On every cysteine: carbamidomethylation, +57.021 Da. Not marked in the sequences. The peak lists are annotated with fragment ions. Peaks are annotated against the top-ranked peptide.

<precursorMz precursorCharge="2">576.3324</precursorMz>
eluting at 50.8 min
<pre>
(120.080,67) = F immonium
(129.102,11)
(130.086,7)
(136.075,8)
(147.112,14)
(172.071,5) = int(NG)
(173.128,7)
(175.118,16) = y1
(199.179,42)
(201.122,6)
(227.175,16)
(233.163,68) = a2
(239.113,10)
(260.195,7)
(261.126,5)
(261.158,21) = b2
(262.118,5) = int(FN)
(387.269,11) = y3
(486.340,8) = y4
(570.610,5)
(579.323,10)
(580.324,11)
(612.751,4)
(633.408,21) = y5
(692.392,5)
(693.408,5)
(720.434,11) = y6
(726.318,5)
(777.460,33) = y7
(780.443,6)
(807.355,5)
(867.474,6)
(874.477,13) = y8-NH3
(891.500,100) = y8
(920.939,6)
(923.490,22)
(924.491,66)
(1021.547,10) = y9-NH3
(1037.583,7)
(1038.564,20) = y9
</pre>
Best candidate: LFNGSFVLVR
P(correct): 99%
Modified residues: none | Theoretical neutral mass: 1150.6499 Da | Error: +0.3 ppm | Cleavages seen: 8 of 9 | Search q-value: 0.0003 | From protein: Translocating chain-associated membrane protein (tram-1, Q9XXK7) | Protein positions: 265-274 | Order taken from the database: L8-V9

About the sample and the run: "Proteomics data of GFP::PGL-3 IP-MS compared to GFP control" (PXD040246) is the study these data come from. The analysed material came from Caenorhabditis elegans. Sample details: material: embryos; treatment: heat stress (26 °C); extract: GFP-Trap immunoprecipitation. Digestion was done with trypsin. Spectra were acquired by HCD fragmentation; the instrument was Orbitrap Exploris 480.